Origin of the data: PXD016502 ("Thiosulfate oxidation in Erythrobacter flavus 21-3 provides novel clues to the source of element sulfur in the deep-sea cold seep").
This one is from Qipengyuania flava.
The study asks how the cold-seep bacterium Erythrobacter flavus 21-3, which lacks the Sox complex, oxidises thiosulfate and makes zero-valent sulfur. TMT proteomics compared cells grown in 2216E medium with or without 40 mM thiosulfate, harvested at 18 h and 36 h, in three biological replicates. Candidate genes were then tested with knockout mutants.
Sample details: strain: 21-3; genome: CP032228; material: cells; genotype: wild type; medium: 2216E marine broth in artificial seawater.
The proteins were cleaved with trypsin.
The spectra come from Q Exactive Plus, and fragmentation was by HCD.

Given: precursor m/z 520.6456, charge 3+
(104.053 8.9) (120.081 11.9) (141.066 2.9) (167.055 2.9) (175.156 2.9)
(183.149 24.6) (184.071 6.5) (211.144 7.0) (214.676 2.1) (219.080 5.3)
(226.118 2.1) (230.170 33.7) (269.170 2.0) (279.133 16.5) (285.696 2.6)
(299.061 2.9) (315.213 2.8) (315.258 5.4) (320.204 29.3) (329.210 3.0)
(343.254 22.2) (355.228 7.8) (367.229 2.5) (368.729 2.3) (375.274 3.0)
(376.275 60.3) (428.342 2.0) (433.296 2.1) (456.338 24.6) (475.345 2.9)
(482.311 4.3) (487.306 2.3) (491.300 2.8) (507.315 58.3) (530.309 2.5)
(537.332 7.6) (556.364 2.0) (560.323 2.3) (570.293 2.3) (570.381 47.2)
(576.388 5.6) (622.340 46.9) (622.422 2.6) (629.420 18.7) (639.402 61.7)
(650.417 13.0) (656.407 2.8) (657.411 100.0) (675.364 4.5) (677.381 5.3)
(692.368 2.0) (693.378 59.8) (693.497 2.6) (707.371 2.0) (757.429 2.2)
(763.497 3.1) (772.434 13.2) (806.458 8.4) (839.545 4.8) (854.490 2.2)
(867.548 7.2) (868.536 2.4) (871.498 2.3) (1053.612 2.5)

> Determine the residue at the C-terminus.
K, lysine.

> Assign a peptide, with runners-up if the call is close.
{"(tmt)-LINSPIADMK(tmt)": "99%"}

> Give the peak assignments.
| m/z | ion |
|---|---|
| 376.275 | y1 |
| 507.315 | y2 |
| 622.340 | y3 |
| 693.378 | y4 |
| 806.458 | y5 |
| 343.254 | b1 |
| 456.338 | b2 |
| 570.381 | b3 |
| 657.411 | b4 |
| 867.548 | b6 |
| 1053.612 | b8 |
| 675.364 | y4-18 |
| 639.402 | b4-18 |
| 315.258 | a1 |
| 428.342 | a2 |
| 629.420 | a4 |
| 183.149 | internal PI-28 |
| 211.144 | internal PI |
| 104.053 | imm. M |
| 230.170 | tag ion |

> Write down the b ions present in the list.
b1, b2, b3, b4, b6 and b8.

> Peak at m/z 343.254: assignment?
That's b1 at m/z 343.254, in other words the first residue (L), charge 1+.

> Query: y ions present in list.
y1, y2, y3, y4 and y5.

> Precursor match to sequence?
Since the calculated m/z is 520.6459, the error works out to -0.6 ppm.